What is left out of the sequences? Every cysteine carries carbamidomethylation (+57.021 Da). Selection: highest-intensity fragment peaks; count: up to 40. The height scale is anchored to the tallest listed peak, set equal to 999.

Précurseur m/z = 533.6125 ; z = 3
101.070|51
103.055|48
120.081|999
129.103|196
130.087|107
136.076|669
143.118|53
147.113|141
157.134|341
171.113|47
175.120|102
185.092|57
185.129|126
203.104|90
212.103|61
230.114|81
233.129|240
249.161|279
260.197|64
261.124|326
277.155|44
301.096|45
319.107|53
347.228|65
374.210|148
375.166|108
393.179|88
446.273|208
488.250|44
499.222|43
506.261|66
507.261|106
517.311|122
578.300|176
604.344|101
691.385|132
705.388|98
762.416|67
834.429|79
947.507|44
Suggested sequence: QTYIPSFALACSIK
ID confidence: 0.99
Elemental formula: C73H115N17O21S
Monoisotopic mass: 1597.8174 Da
Mass error: -1.1 ppm
Explained intensity: 65%
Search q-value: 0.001
Protein match: OmpA-like domain-containing protein (HMPREF9195_00885, A0AA87NSX2)
Assigned peaks:
| m/z | ion |
|---|---|
| 120.081 | imm F |
| 136.076 | imm Y |
| 157.134 | int. AL-CO |
| 129.103 | y1-H2O |
| 578.300 | y5 |
| 147.113 | y1 |
| 691.385 | y6 |
| 185.129 | int. AL |
| 375.166 | b3-H2O |
| 130.087 | y1-NH3 |
| 507.261 | y4 |
| 393.179 | b3 |
| 230.114 | b2 |
| 762.416 | y7 |
| 506.261 | b4 |
| 347.228 | y3 |
| 260.197 | y2 |
| 212.103 | b2-H2O |
| 185.092 | int. PS |
| 319.107 | int. ACS |
| 101.070 | a1 |
| 301.096 | int. ACS-H2O |
| 488.250 | b4-H2O |
Probably mixed in: YIPYIIETSAGLTR (3+, m/z 532.96): y1 175.120, b2 277.155, b3 374.210, y4 446.273, y5 517.311, y6 604.344, y7 705.388, y8 834.429

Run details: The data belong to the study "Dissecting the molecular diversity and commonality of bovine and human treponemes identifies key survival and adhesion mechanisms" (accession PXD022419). Sample conditions: material: cell pellet. The protease used was trypsin. For these measurements the instrument was Q Exactive.